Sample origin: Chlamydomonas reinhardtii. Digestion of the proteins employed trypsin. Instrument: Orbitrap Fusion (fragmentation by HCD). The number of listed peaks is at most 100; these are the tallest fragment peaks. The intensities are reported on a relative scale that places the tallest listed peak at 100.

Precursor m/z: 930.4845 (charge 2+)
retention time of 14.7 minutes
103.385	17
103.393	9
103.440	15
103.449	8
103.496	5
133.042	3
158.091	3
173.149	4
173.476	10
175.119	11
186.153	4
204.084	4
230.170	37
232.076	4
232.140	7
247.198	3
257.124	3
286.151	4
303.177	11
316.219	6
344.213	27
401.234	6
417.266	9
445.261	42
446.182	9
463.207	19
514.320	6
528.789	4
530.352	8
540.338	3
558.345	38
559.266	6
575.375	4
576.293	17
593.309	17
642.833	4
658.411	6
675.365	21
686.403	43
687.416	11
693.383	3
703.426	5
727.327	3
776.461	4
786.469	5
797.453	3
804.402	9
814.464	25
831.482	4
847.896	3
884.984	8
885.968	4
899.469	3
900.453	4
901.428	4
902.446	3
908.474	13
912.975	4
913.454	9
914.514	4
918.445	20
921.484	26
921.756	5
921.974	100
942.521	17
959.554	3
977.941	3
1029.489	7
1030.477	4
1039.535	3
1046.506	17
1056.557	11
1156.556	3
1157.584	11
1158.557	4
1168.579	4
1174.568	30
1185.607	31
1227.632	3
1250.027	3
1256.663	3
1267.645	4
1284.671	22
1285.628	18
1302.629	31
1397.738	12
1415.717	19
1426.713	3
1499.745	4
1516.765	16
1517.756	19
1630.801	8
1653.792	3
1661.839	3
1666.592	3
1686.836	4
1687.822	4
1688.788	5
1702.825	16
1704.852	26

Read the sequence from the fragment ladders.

The precursor sits at m/z 930.4845 with charge 2+, so the neutral mass is 1858.954 Da.

The y series goes from the C-terminus, and its starting value is water plus a proton (19.018):
y1 175.119: +156.101 = R
y2 232.140: +57.021 = G
y3 303.177: +71.037 = A
y4 463.207: +160.030 = C(+57.02)
y5 576.293: +113.086 = L/I
y6 675.365: +99.072 = V
y7 804.402: +129.037 = E
y8 918.445: +114.043 = N
y9 1046.506: +128.061 = Q
y10 1174.568: +128.062 = Q
y11 1302.629: +128.061 = Q
y12 1415.717: +113.088 = L/I
y13 1516.765: +101.048 = T
Delta (MH+ - last y): 343.20 = N with the terminal +229.16

For the b series, read from the N-terminus and start from a proton (1.007):
b1 344.213: +343.206 = N with the terminal +229.16
b2 445.261: +101.048 = T
b3 558.345: +113.084 = L/I
b4 686.403: +128.058 = Q
b5 814.464: +128.061 = Q
b6 942.521: +128.057 = Q
b7 1056.557: +114.036 = N
b8 1185.607: +129.050 = E
b9 1284.671: +99.064 = V
b10 1397.738: +113.067 = L/I

The peptide matched here is [+229.1629]-NTLQQQNEVLC[+57.0215]AGR; its mass is calculated as 1858.952 Da. Note that the steps do not separate L from I.

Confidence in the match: 99%
Ions assigned: 921.974 = precursor-NH3++ | 686.403 = b4 | 445.261 = b2 | 558.345 = b3 | 230.170 = intact tag | 1302.629 = y11 | 1185.607 = b8 | 1174.568 = y10 | 344.213 = b1 | 921.484 = precursor-H2O++ | 814.464 = b5 | 1284.671 = b9 | 675.365 = y6 | 918.445 = y8 | 463.207 = y4 | 1517.756 = y13 isotope | 1415.717 = y12 | 1046.506 = y9 | 942.521 = b6 | 576.293 = y5 | 1516.765 = y13 | 1397.738 = b10 | 1056.557 = b7 | 175.119 = y1 | 303.177 = y3 | 804.402 = y7 | 446.182 = y4-NH3 | 417.266 = a2 | 530.352 = a3 | 232.140 = y2 | 1029.489 = y9-NH3 | 658.411 = a4 | 559.266 = y5-NH3 | 316.219 = a1 | 786.469 = a5 | 1168.579 = b8-NH3 | 232.076 = internal-C[+57.0215]A | 901.428 = y8-NH3 | 1267.645 = b9-NH3 | 286.151 = y3-NH3 | 1499.745 = y13-NH3 | 158.091 = y1-NH3 | 1156.556 = y10-H2O | 257.124 = internal-QQ | 540.338 = b3-H2O | 1039.535 = b7-NH3 | 133.042 = imm(C(cam))